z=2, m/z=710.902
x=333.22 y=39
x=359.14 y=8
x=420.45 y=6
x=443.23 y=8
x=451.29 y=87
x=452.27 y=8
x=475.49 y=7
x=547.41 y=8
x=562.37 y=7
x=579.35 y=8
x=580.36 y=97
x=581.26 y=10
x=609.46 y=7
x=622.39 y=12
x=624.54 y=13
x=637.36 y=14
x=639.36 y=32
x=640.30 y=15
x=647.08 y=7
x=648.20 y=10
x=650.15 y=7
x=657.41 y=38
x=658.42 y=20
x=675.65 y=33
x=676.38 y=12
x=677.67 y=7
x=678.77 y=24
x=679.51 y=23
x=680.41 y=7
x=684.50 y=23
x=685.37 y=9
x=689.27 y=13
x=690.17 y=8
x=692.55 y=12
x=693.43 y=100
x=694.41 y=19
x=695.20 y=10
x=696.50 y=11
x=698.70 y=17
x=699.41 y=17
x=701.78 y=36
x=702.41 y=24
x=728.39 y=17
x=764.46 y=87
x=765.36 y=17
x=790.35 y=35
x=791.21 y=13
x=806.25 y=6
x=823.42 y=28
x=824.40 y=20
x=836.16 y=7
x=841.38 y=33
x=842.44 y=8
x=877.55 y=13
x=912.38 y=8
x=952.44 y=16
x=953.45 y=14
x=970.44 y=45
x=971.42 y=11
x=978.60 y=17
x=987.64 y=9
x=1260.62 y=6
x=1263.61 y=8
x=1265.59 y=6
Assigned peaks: 443.23: b4, 451.29: y1, 452.27: y1 iso1, 562.37: y2-H2O, 580.36: y2, 581.26: y2 iso1, 639.36: b6-H2O, 657.41: b6, 658.42: b6 iso1, 676.38: y3-NH3, 693.43: y3, 694.41: y3 iso1, 701.78: precursor-H2O 2+, 728.39: b7, 764.46: y4, 765.36: y4 iso1, 823.42: b8-H2O, 841.38: b8, 842.44: b8 iso1, 877.55: y5, 952.44: b9-H2O, 970.44: b9, 971.42: b9 iso1, 978.60: y6
Shortlist: {"NQAETIALEK(+304.21)": "99%"}
Elemental formula: C55[13C]7H106N14[15N]2O21 | Calculated mass: 1419.7894 Da | Share of listed intensity explained: 59% | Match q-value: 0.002 | Neutral mass: 1419.789 Da

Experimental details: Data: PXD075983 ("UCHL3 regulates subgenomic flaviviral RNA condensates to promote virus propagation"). Biological source: Homo sapiens. Recorded for this sample: strain: HEK293; material: streptavidin pulldown of cell lysate; extract: biotinylated proteins (BASU proximity labelling, streptavidin enrichment); mixed conditions: ZIKV sfRNA-BoxB or control RNA motif, Zika virus or mock infection. Digest: trypsin. Tandem mass spectra were obtained on Q Exactive HF by means of CID fragmentation. Fragment tolerance: 0.5 m/z.